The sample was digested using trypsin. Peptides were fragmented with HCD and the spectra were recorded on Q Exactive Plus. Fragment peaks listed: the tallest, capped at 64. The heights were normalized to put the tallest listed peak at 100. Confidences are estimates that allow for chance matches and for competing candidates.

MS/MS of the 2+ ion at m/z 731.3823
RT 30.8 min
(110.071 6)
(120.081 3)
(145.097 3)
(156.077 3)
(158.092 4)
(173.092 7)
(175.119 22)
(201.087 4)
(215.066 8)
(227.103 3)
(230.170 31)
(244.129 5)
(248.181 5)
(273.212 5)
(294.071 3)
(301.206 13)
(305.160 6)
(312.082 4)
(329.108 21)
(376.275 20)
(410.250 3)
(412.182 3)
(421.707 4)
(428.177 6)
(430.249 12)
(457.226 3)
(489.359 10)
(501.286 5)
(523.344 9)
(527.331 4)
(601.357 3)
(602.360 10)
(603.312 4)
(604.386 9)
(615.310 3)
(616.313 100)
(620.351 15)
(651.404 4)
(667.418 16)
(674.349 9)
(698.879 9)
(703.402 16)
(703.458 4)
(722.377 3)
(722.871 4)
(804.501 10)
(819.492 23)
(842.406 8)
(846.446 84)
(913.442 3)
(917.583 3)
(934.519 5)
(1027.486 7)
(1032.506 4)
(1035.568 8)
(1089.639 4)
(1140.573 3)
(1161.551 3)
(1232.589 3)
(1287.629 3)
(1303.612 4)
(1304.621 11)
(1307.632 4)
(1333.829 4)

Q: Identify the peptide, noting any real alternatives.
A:
  [TMT6plex]-AEADPEANIFR - high, 99%

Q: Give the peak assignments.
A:
mz,ion
120.08,imm(F)
158.09,y1-NH3
173.09,internal-EA-CO
175.12,y1
201.09,internal-EA
227.10,internal-PE
230.17,tag ion
273.21,a1
301.21,b1
305.16,y2-NH3
412.18,internal-PEAN
430.25,b2
501.29,b3
616.31,b4
620.35,y5
722.38,parent-H2O(2+)
722.87,parent-NH3(2+)
842.41,b6
846.45,y7
913.44,b7
1027.49,b8
1032.51,y9
1140.57,b9
1161.55,y10
1287.63,b10

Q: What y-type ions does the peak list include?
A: y1, y5, y7, y9 and y10.

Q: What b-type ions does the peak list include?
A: b1, b2, b3, b4, b6, b7, b8, b9 and b10.